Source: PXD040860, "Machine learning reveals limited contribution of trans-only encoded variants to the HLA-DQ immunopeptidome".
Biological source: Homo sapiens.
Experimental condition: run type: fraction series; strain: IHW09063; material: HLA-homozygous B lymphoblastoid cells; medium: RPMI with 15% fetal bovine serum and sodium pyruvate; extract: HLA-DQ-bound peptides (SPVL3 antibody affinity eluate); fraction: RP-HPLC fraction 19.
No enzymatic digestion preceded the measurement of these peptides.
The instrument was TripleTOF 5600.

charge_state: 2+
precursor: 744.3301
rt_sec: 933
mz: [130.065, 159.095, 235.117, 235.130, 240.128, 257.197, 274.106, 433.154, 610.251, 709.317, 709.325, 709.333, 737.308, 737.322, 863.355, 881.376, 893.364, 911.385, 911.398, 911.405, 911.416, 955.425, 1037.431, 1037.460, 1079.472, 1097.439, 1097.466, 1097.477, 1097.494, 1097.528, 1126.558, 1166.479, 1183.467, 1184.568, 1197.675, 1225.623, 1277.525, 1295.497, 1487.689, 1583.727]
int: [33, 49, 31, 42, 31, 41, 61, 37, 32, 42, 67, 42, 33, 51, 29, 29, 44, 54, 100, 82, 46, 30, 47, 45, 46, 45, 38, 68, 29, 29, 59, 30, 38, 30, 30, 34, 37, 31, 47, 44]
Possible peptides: {"SSPHSNVSDWSEGV": "90%"}
Formula: C62H90N18O25 | Explained intensity: 15% | Cleavages seen: 5 of 13 | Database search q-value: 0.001 | Protein: Neurogenic locus notch homolog protein 1 (NOTCH1, P46531) | Protein's organism: Homo sapiens | Neutral mass: 1486.646 Da | Residues the ladder does not order: S1-H4, S5-N6, S8-D9, S11-V14
Annotated peaks:
- 1079.47: y(10)
- 610.25: b(6)
- 709.33: b(7)
- 911.39: b(9)
- 1097.47: b(10)
- 1166.48: b(11)-H2O